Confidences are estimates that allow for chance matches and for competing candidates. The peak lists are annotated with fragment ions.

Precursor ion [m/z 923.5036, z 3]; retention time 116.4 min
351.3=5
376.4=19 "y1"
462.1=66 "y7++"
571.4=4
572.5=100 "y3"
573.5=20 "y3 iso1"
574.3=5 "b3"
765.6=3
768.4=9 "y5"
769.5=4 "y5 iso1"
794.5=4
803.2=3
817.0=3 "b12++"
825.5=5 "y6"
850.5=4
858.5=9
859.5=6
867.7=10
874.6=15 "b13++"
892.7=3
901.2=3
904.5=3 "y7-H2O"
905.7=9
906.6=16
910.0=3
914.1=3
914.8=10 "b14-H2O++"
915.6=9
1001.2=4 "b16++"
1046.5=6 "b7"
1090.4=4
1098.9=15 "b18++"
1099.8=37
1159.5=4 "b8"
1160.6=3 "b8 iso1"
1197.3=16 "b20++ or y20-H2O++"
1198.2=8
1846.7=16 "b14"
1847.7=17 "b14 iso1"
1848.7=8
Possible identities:
1. K[+229.1629]ESEETIIQTDEDVPGPVPVK[+229.1629] - fairly high, 90%
2. [+229.1629]-KESEETIIQTDEDVPGPVPVK[+229.1629] - very low, 5%
The site of the modification is ambiguous.
Chemical formula: C116[13C]8H204N26[15N]2O42
Calculated mass: 2767.4897 Da
Precursor mass error: -0.3 ppm
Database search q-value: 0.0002
Precursor neutral mass: 2767.489 Da
Order not fixed by the main ion series: K1-S3, E4-I7, Q9-E12, P17-V18, P19-V20

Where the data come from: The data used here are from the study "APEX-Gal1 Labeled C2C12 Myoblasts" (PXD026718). The biological material was derived from Mus musculus. Lysate methanol-precipitated, dissolved in urea, reduced with TCEP, alkylated with iodoacetamide, biotinylated proteins enriched on streptavidin beads, trypsin digested, TMT labeled and pooled; EASY PepMap RSLC C18 nanoLC on Orbitrap Fusion Tribrid. The sample: strain: C2C12; material: myoblast cells; treatment: APEX-galectin-1 proximity labeling; extract: streptavidin enrichment of biotinylated proteins. The digesting enzyme was trypsin. Acquisition: CID on Orbitrap Fusion. MS2 resolution: low (0.5 m/z tolerance).